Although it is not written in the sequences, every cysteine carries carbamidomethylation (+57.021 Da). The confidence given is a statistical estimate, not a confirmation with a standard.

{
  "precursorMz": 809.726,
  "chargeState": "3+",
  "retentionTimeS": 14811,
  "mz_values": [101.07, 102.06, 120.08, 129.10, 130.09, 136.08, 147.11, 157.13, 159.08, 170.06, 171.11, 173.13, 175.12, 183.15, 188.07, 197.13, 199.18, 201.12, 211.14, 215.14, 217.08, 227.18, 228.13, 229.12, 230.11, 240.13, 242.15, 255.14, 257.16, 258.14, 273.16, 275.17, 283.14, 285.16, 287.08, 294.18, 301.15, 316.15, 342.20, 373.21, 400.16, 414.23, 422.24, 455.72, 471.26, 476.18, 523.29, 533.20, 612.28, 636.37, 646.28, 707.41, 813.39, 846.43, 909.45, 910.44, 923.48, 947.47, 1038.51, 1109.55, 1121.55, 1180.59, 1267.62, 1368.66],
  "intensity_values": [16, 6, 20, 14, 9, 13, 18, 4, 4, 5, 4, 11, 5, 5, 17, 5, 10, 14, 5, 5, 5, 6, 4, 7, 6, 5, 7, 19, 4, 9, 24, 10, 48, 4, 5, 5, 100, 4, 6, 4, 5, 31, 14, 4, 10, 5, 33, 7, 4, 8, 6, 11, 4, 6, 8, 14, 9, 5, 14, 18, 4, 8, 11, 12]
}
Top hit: [+43.0058]-GSLLGCSIDITSAADSEAITFQK
P(correct): 0.99
Modified residues: carbamylation on the N-terminus | Matched intensity: 81% | Source protein: Calpain-2 catalytic subunit (CAPN2, P17655) | Protein's organism: Homo sapiens | Measured neutral mass: 2426.156 Da | Order taken from the database: G1-S2, C6-I10, S16-E17
Marked peaks: 101.07 Imm-Q | 102.06 Imm-E | 120.08 Imm-F | 129.10 y1-H2O | 130.09 y1-NH3 | 147.11 y1 | 159.08 internal SA | 170.06 b2-H2O | 171.11 internal LG | 173.13 internal SL-CO | 188.07 b2 | 197.13 internal IT-H2O | 199.18 internal LL-CO | 201.12 internal SL | 215.14 internal IT | 217.08 internal SE | 227.18 internal LL | 229.12 internal ID | 230.11 internal SAA | 257.16 y2-H2O | 258.14 y2-NH3 | 273.16 a3 | 275.17 y2 | 283.14 b3-H2O | 301.15 b3 | 316.15 internal SID | 342.20 internal IDI | 373.21 internal ITSA | 414.23 b4 | 422.24 y3 | 471.26 b5 | 476.18 internal CSID | 523.29 y4 | 636.37 y5 | 707.41 y6 | 813.39 b8-H2O | 846.43 y16-H2O++ | 923.48 y8 | 1038.51 y9 | 1109.55 y10 | 1180.59 y11 | 1267.62 y12 | 1368.66 y13

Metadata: Sample source (organism): Homo sapiens. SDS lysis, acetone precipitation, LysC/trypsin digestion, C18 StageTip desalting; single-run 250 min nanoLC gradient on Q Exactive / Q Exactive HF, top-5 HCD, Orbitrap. Conditions of this sample: material: cell line; strain: TYKNUCP. The peptides come from proteins digested with trypsin. Ions fragmented via HCD.